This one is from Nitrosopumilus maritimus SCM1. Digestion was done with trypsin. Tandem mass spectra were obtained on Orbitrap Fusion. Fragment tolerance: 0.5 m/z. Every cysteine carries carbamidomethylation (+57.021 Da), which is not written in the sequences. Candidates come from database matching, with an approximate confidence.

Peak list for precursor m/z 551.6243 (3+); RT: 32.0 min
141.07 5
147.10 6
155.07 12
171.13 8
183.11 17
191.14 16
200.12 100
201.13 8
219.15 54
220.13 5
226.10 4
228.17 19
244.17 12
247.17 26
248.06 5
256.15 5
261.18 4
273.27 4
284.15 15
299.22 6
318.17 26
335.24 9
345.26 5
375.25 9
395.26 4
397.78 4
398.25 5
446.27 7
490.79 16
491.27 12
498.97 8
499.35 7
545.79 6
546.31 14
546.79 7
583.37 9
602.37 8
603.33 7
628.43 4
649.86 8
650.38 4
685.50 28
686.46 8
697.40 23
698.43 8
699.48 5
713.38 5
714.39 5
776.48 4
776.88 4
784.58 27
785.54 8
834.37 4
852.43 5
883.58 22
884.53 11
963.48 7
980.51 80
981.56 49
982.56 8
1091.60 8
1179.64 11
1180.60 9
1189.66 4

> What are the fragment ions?
147.10 -> y1; 284.15 -> y2; 583.37 -> y5; 697.40 -> y6; 883.58 -> y7; 980.51 -> y8; 490.79 -> y8(2+); 1179.64 -> y10; 713.38 -> y12(2+); 228.17 -> b2; 375.25 -> b3; 685.50 -> b12(2+); 395.26 -> y3-H2O; 963.48 -> y8-NH3; 1091.60 -> y9-NH3; 200.12 -> a2; 446.27 -> a4; 698.43 -> y6 iso1; 884.53 -> y7 iso1; 981.56 -> y8 iso1; 1180.60 -> y10 iso1

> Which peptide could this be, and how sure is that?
{"NIFVAQPWNGLEHK": "confident, 99%"}